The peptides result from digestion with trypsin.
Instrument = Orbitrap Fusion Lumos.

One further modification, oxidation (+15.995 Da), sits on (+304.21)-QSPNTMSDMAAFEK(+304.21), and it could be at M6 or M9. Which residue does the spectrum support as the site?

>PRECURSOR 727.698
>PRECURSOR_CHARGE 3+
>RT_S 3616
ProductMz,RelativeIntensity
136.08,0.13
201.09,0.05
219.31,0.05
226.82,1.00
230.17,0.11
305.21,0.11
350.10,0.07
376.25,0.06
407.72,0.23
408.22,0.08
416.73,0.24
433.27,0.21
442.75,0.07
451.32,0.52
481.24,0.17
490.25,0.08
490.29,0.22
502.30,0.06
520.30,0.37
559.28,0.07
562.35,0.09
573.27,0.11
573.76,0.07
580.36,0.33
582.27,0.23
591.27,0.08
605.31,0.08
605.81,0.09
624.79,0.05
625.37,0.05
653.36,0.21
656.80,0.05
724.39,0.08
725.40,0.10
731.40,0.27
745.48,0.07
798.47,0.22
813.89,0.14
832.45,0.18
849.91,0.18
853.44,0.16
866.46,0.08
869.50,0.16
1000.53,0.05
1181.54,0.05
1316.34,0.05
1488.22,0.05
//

Result: site M6, (+304.21)-QSPNTM(+15.99)SDMAAFEK(+304.21). Localization to M6 is in line with y6 at 1000.53 and b8 at 1181.54; localization to M9 is not.

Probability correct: 0.99
Annotation:
y1	451.32
y2	580.36
y4	798.47
y5	869.50
y6	1000.53
b1	433.27
b2	520.30
b4	731.40
b5	832.45
b8	1181.54
y2-H2O	562.35
b2-H2O	502.30
int M(+15.99)SD	350.10
whole tag	305.21